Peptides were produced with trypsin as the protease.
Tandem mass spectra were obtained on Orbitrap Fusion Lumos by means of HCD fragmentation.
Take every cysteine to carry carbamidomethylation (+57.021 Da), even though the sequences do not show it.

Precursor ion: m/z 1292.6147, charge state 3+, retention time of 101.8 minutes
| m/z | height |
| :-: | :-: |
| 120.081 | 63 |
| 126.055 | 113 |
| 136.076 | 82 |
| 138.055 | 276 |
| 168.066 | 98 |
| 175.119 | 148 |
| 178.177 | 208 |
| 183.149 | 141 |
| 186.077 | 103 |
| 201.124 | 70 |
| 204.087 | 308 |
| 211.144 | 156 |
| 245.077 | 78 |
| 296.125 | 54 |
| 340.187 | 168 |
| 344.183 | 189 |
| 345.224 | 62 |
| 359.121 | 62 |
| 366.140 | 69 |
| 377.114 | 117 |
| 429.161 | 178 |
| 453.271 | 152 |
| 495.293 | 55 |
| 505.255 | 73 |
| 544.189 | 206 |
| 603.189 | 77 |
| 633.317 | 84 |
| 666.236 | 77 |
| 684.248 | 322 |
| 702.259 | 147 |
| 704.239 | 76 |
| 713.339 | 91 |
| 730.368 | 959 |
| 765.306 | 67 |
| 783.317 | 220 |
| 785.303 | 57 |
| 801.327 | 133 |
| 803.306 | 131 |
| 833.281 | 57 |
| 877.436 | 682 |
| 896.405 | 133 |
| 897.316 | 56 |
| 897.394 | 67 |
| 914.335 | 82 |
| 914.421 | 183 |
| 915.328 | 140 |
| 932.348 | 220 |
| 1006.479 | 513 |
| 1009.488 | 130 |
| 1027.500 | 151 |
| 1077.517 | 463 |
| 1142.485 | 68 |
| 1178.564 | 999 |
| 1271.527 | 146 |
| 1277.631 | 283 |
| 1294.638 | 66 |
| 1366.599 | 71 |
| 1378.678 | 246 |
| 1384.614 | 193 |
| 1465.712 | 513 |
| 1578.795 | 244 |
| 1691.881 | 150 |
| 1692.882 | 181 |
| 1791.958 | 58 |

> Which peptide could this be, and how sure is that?
VTEDENDEPIEIPSEDDGTVLLSTVTAQ(deam)FPGACGLR (99%)

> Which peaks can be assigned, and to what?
{"120.08": "imm(F)", "175.12": "y1", "183.15": "internal-PI-CO", "201.12": "b2", "211.14": "internal-PI", "245.08": "internal-ED", "340.19": "internal-EPI", "345.22": "y3", "359.12": "internal-DEN", "429.16": "internal-PSED", "453.27": "internal-PIEI", "505.26": "y4", "544.19": "internal-PSEDD", "633.32": "y6", "713.34": "y7-NH3", "730.37": "y7", "785.30": "b7-H2O", "803.31": "b7", "877.44": "y8", "914.34": "b8-H2O", "915.33": "b8-NH3", "932.35": "b8", "1006.48": "y9", "1077.52": "y10", "1142.49": "b10", "1178.56": "y11", "1271.53": "b11", "1277.63": "y12", "1294.64": "y25-NH3++", "1366.60": "b12-H2O", "1378.68": "y13", "1384.61": "b12", "1465.71": "y14", "1578.80": "y15", "1691.88": "y16", "1692.88": "y16 M+1"}

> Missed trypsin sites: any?
No, none.